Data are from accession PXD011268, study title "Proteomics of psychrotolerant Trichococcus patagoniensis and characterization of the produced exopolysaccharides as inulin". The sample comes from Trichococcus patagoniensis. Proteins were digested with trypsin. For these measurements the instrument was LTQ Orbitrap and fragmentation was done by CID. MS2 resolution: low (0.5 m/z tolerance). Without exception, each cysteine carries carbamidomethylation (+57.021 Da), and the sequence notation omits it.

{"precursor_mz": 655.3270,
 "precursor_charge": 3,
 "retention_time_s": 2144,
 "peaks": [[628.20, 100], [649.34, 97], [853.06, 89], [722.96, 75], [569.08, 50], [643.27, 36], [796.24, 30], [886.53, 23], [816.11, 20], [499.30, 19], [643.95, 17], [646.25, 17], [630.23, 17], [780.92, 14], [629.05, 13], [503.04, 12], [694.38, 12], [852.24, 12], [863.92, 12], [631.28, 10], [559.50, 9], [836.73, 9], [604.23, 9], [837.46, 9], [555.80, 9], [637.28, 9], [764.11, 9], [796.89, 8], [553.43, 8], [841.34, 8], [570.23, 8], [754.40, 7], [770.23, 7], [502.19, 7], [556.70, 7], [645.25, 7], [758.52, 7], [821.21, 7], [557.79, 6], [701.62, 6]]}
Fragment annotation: y6 (841.34) | y7++ (499.30) | y11++ (694.38) | y12++ (722.96) | y13++ (796.24) | y14++ (853.06) | y14+++ (569.08) | b8 (852.24) | b11++ (643.95) | b4-H2O (502.19) | b10-H2O++ (553.43) | b15-H2O++ (886.53) | b6-H2O or y9++ (630.23) | precursor-H2O+++ (649.34)
Proposed peptides:
- QMLM[Oxidation]GAGFDRYYQIVR, probability 98%
Molecular formula: C87H134N24O24S2
Calculated monoisotopic mass: 1962.9444 Da
Error: +7.5 ppm
Explained intensity: 56%
Bonds covered: 8 of 15
Source protein: Aspartate--tRNA ligase (aspS, A0A2T5IKC0)
Position in protein: 204-219
Species: Trichococcus patagoniensis
Order not fixed by the main ion series: Q1-M2, A6-F8, Y12-R16